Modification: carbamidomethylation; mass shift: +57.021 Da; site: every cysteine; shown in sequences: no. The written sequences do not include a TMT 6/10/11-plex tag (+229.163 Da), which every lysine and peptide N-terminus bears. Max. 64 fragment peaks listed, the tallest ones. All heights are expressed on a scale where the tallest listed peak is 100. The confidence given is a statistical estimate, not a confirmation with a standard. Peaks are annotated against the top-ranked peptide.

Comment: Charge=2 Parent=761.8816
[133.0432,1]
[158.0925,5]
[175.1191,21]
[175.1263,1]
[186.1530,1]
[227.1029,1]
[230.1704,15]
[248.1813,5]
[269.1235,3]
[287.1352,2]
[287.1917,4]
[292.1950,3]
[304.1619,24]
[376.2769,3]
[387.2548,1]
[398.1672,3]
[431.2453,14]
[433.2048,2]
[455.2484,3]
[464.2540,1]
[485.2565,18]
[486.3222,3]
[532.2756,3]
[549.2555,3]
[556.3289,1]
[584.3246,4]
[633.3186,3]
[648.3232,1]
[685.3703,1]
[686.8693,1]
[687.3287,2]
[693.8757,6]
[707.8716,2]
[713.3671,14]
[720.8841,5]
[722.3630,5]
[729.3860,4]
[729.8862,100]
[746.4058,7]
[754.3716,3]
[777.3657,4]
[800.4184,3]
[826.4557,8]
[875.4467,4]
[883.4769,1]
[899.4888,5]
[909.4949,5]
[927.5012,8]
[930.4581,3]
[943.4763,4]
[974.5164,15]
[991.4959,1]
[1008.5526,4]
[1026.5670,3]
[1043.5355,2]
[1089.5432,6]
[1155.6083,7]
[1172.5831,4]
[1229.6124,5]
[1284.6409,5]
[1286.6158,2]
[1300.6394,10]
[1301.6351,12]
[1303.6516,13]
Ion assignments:
175.12 → y1
304.16 → y2
433.20 → y3
532.28 → y4
633.32 → y5
746.41 → y6
875.45 → y7
974.52 → y8
1089.54 → y9
287.19 → b1
549.26 → b3
648.32 → b4
777.37 → b5
991.50 → b7
158.09 → y1-NH3
287.14 → y2-NH3
1172.58 → y10-CH4SO
485.26 → b3-CH4SO
584.32 → b4-CH4SO
713.37 → b5-CH4SO
826.46 → b6-CH4SO
927.50 → b7-CH4SO
1026.57 → b8-CH4SO
1155.61 → b9-CH4SO
729.89 → precursor-CH4SO²⁺
230.17 → intact tag
Top hit: GM[+15.9949]DVELTVEER
Confidence: 99%
Not ruled out: n/a
Modifications: oxidation on M2 | Molecular formula: C60[13C]4H108N15[15N]O24S | Calculated monoisotopic mass: 1521.7548 Da | Precursor error: -4.0 ppm | Intensity explained: 66% | Bond coverage: 10 of 10 | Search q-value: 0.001 | Source protein: 14-3-3 protein epsilon (YWHAE, P62258) | Location: 32-42 | Species: Homo sapiens | Neutral mass: 1521.749 Da

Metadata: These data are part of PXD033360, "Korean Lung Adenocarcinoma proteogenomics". The sample originates from Homo sapiens. Experimental condition: material: lung tissue; clinical group: never-smoker lung adenocarcinoma without EGFR or ALK alteration; extract: tryptic peptides, high-pH reversed-phase fraction, global proteome; fraction: 1. Protein digestion was performed with trypsin. How were the spectra acquired? On Q Exactive, using HCD.